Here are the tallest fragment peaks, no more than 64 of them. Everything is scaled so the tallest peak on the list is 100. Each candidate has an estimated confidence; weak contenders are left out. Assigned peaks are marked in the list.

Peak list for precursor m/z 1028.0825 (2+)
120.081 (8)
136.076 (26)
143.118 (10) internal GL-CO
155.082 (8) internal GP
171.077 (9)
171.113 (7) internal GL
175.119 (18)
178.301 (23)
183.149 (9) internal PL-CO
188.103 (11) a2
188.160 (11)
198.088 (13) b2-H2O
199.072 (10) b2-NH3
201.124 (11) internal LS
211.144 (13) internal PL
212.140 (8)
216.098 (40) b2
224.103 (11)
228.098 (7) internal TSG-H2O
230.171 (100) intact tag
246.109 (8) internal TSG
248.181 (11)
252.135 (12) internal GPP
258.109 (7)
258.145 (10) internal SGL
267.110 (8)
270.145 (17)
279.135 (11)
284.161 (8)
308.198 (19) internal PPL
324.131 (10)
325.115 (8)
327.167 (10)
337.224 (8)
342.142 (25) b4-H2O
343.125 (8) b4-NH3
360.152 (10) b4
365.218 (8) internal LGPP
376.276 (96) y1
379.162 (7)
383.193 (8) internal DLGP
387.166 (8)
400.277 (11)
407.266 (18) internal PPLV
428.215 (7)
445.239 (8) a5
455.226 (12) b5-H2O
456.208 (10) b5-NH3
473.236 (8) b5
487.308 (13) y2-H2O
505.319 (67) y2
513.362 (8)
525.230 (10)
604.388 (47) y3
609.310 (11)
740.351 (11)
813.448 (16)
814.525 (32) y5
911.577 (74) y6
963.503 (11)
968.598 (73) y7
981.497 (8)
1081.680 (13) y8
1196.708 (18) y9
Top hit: NTSGLSSLVDLGPPLVEK(tmt)
Probability correct: 0.99
PTMs: a TMT 6/10/11-plex tag on K18; Calculated monoisotopic mass: 2054.1462 Da; Precursor mass error: +2.1 ppm; Measured neutral mass: 2054.150 Da

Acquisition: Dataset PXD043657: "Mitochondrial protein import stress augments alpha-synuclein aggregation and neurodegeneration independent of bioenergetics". This one is from Mus musculus. Recorded for this sample: material: spinal cord, Triton X-100 insoluble fraction; extract: 0.5% Triton X-100 insoluble fraction. Proteins were subjected to digestion with trypsin. Measurements were performed with Orbitrap Fusion Lumos as the instrument.